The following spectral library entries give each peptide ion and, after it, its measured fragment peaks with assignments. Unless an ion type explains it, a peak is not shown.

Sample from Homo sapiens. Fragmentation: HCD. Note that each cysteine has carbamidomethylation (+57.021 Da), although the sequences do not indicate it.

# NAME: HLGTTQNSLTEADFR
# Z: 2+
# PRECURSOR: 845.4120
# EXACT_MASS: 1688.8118
m/z (Th)  Intensity  Annotation
120.0811  3  immonium F
175.1192  8  y1
203.1023  6  int(TT)
223.1553  63  a2
231.0976  6  int(TE)
251.1502  80  b2
290.1613  8  b3-H2O
305.1597  3  y2-NH3
308.1721  6  b3
322.1873  95  y2
391.2055  5  b4-H2O
409.2187  5  b4
431.1904  3  int(TQNS)
437.2132  3  y3
492.2550  3  b5-H2O
508.2534  10  y4
510.2673  3  b5
610.3307  18  a6
637.2905  5  y5
638.3273  5  b6
738.3406  10  y6
752.3635  6  b7
776.8766  3  y14++
836.4078  26  precursor-H2O++
839.3989  3  b8
851.4252  7  y7
934.4673  3  b9-H2O
938.4586  13  y8
952.4764  4  b9
1052.5011  17  y9
1163.5331  1  y10-NH3
1164.5526  3  b11-H2O
1180.5596  12  y10
1182.5725  6  b11
1253.6005  1  b12
1281.6060  16  y11
1350.6207  4  b13-H2O
1351.6140  4  b13-NH3
1368.6414  26  b13
1382.6633  9  y12
1421.6725  8  y13-H2O
1422.6626  8  y13-NH3
1439.6774  100  y13
1552.7683  19  y14
//
Probability: 99%